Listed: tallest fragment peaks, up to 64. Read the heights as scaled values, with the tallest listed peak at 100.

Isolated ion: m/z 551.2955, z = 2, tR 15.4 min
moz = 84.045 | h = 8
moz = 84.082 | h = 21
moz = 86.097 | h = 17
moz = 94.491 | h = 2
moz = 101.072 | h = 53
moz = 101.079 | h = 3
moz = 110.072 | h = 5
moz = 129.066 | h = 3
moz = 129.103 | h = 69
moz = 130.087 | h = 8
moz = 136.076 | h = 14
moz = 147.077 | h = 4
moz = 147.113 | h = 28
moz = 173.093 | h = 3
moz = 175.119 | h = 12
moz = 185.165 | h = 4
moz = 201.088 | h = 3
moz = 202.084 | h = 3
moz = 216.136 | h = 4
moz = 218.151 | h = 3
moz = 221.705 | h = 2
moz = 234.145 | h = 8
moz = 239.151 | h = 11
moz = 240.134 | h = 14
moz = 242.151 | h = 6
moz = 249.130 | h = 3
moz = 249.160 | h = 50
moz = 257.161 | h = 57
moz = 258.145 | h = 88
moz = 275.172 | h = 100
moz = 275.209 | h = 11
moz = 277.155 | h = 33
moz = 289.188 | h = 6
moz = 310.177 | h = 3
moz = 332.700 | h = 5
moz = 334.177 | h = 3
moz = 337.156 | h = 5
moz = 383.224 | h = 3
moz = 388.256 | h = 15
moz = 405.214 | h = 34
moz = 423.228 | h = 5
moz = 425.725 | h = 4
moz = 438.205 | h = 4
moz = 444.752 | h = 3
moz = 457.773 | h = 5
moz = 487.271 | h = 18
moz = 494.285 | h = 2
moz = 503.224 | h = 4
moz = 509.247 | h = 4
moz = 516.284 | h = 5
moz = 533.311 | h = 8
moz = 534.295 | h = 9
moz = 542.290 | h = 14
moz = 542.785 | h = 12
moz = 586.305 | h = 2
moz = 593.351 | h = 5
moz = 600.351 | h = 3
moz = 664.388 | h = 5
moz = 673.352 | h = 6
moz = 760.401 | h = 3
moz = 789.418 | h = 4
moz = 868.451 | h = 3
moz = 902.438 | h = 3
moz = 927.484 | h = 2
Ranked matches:
* IRSHVATCSK, 99%
PTMs: none
Elemental formula: C45H80N16O14S
Precursor error: +0.3 ppm
Intensity explained: 26%
Bonds covered: 6 of 9
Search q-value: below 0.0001
Source protein: E3 ubiquitin-protein ligase RNF114 (RNF114, Q9Y508)
Residues: 103-112
Species: Homo sapiens
Observed mass: 1100.576 Da
Order taken from the database: I1-H4
Marked peaks: [(84.082, "K-NH3 immonium"), (86.097, "L/I immonium"), (110.072, "H immonium"), (129.103, "y1-H2O"), (130.087, "y1-NH3"), (147.113, "y1"), (216.136, "y2-H2O"), (234.145, "y2"), (332.700, "b6++"), (337.156, "y3"), (383.224, "b7++"), (425.725, "b8-H2O++"), (438.205, "y4"), (494.285, "b4"), (509.247, "y5"), (542.290, "prec-H2O++"), (542.785, "prec-NH3++"), (593.351, "b5"), (664.388, "b6"), (868.451, "b8")]

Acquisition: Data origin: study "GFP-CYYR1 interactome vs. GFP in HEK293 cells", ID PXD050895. Organism: Homo sapiens. Sample details: strain: HEK293; material: cell lysate; extract: GFP-Trap affinity pull-down. The sample was digested using trypsin. Spectra were acquired by HCD fragmentation; the instrument was Q Exactive HF-X.